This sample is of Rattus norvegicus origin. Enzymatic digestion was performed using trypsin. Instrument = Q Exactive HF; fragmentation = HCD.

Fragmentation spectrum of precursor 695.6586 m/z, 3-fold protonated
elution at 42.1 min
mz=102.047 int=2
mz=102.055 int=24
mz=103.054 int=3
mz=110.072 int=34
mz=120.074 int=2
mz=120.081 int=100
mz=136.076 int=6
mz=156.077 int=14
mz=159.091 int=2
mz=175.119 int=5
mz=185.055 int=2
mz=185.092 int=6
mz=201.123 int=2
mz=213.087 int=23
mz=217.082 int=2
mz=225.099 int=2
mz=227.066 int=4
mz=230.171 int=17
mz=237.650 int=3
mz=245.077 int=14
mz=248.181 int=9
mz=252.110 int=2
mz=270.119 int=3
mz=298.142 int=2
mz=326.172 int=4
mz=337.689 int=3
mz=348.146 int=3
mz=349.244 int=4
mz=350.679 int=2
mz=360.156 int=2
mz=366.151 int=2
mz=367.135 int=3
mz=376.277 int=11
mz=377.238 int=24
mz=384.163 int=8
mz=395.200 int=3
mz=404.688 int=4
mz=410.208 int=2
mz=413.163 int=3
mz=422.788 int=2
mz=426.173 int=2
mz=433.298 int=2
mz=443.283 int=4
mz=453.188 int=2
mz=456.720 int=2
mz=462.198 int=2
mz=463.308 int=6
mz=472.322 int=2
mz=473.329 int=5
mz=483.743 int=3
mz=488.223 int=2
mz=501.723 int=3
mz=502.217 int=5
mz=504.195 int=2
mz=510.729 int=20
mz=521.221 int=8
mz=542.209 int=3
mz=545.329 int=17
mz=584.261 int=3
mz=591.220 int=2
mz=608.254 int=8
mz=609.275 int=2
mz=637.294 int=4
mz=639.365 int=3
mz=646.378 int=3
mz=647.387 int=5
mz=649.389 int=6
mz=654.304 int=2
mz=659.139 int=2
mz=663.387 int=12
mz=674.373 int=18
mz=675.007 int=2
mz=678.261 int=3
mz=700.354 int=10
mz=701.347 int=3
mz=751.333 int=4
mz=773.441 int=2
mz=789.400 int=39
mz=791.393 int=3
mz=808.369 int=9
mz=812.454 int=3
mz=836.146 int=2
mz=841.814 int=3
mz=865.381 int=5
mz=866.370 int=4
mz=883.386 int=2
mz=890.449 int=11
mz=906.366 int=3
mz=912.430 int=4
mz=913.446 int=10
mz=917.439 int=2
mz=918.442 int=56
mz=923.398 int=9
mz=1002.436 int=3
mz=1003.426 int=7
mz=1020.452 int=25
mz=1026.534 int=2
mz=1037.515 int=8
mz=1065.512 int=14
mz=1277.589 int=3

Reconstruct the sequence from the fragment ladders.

The neutral mass is 2083.954 Da for the 3+ precursor at m/z 695.6586.

y series, read from the C-terminus, beginning at water plus a proton (19.018):
y1 156.077: +137.059 = H
y2 270.119: +114.042 = N
y3 384.163: +114.044 = N
y4 521.221: +137.058 = H
y5 608.254: +87.033 = S
y7 808.369: +200.115 = maybe L/I + S, or T + V; order not shown
y8 923.398: +115.029 = D
y9 1020.452: +97.054 = P
Last y ion to whole peptide (MH+): 1064.51 = an unassigned stretch

b series, N-terminal end first, starting from the mass of a proton (1.007):
b1 377.238: +376.231 = F with the terminal +229.16
b3 545.329: +168.091 = maybe A + P; order not shown
b4 674.373: +129.044 = E
b5 789.400: +115.027 = D
b6 918.442: +129.042 = E
b7 1065.512: +147.070 = F
b9 1277.589: +212.077 = maybe D + P; order not shown

Sequence with mass gaps: [TMT6plex]-F<168.091>EDEFPD<200.115>SHNNH.

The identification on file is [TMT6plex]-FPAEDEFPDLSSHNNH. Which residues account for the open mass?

The gap of 168.091 is PA, calculated 168.090.
The gap of 200.115 is LS, calculated 200.116.
The whole peptide comes to 2083.944 Da, against 2083.954 measured.

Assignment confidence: high, 99%
Identified fragments: immonium E 102.06, immonium H 110.07, immonium F 120.08, y1 156.08, internal PD-CO 185.09, internal LS 201.12, internal PD 213.09, internal ED-CO 217.08, internal SH 225.10, internal ED-H2O 227.07, cleaved tag 230.17, internal ED 245.08, y2-H2O 252.11, y2 270.12, internal PAE 298.14, internal PDL 326.17, y6(2+) 348.15, a1 349.24, internal FPD 360.16, y3-H2O 366.15, y3-NH3 367.14, b1 377.24, y3 384.16, y7(2+) 404.69, internal SSHN 426.17, internal SHNN 453.19, y8(2+) 462.20, y9-H2O(2+) 501.72, y9-NH3(2+) 502.22, y4-NH3 504.20, y9(2+) 510.73, y4 521.22, internal PAEDE 542.21, b3 545.33, y10(2+) 584.26, y5 608.25, internal PDLSSH 637.29, a4 646.38, b4 674.37, y6-NH3 678.26, b5 789.40, y7 808.37, a6 890.45, y8-NH3 906.37, b6 918.44, y8 923.40, y9-H2O 1002.44, y9-NH3 1003.43, y9 1020.45, a7 1037.52, b7 1065.51, b9 1277.59